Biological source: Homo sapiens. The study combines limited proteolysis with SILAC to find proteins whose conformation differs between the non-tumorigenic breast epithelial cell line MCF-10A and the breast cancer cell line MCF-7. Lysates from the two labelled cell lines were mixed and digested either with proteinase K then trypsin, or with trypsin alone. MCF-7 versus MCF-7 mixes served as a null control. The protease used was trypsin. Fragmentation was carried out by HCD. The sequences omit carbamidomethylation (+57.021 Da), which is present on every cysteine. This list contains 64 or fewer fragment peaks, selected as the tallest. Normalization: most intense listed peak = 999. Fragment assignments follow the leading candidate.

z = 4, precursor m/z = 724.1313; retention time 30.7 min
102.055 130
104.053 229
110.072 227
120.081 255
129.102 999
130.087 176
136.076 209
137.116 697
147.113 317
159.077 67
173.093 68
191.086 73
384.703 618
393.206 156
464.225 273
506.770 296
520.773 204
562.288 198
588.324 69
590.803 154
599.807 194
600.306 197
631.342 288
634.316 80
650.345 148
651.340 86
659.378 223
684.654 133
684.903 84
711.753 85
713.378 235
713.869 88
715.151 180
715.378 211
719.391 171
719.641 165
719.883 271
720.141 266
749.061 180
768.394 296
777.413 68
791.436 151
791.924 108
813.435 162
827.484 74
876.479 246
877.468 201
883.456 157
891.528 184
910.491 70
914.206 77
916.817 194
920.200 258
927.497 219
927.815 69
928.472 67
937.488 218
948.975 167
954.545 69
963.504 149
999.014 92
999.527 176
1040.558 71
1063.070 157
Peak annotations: 147.113: y1 +K, 631.342: y6, 768.394: y7 +H, 384.703: y7²⁺, 791.436: y15²⁺, 876.479: y17²⁺ +GL, 1040.558: y21²⁺, 650.345: b5, 464.225: b8²⁺ +YGG, 520.773: b9²⁺ +L, 599.807: b11²⁺ +TG, 713.378: b13²⁺ +LN, 777.413: b14²⁺ +K, 877.468: b16²⁺ +AE, 963.504: b18²⁺ +TA, 999.014: b19²⁺ +A, 1063.070: b20²⁺ +K, 129.102: y1-H2O, 130.087: y1-NH3, 562.288: b10-H2O²⁺, 590.803: b11-H2O²⁺, 719.391: prec-H2O⁴⁺, 719.641: prec-NH3⁴⁺, 102.055: Imm-E, 110.072: Imm-H, 136.076: Imm-Y, 600.306: b11²⁺+i
Suggested sequence: LNERHYGGLTGLNKAETAAKHGEAQVK at M+1
Match confidence: fairly high
Not ruled out: n/a
Elemental formula: C124H202N40O40; Matched intensity: 51%; Bond coverage: 15 of 26; Stretches of unproven order: L1-H5, A15-E16, T17-A18, G22-V26